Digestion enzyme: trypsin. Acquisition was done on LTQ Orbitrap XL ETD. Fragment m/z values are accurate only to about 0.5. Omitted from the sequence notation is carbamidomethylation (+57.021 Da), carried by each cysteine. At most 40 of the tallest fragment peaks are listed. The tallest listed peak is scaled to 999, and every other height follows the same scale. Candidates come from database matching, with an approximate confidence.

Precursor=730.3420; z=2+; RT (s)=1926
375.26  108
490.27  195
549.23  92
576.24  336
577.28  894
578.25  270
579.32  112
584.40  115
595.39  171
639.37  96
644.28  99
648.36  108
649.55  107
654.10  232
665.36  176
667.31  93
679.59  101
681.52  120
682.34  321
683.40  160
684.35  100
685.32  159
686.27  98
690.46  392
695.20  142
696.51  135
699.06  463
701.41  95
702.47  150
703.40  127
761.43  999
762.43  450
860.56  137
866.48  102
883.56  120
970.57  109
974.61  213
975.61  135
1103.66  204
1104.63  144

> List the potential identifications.
1. GNNAENVALSDAER 99%

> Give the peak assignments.
761.43 = y7; 577.28 = y5; 762.43 = y7+i; 690.46 = y6; 682.34 = b7-NH3; 578.25 = y5+i; 974.61 = y9; 1103.66 = y10; 490.27 = y4; 683.40 = b7-NH3+i; 1104.63 = y10+i; 860.56 = y8; 975.61 = y9+i; 883.56 = b9; 970.57 = b10; 375.26 = y3; 866.48 = b9-NH3